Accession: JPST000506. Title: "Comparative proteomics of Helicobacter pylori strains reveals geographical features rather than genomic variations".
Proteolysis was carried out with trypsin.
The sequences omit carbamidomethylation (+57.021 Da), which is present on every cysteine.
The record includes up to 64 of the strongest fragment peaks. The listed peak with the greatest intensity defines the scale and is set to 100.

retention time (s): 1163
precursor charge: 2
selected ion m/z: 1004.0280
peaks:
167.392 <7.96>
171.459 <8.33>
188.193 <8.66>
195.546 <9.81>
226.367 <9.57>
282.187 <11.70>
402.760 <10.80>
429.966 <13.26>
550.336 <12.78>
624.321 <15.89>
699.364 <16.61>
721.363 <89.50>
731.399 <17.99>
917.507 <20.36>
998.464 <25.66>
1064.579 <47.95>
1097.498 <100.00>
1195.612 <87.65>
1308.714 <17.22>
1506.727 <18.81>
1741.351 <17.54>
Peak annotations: y10 1195.61 | y9 1064.58 | y8 917.51 | y6 731.40 | y11 1308.71 | b6 699.36
Best candidate: ILDEDLIMFSVSENLIR (prob. 90%)
Chemical formula: C89H147N21O29S
Calculated mass: 2006.0394 Da
Backbone bonds with an ion: 5 of 16
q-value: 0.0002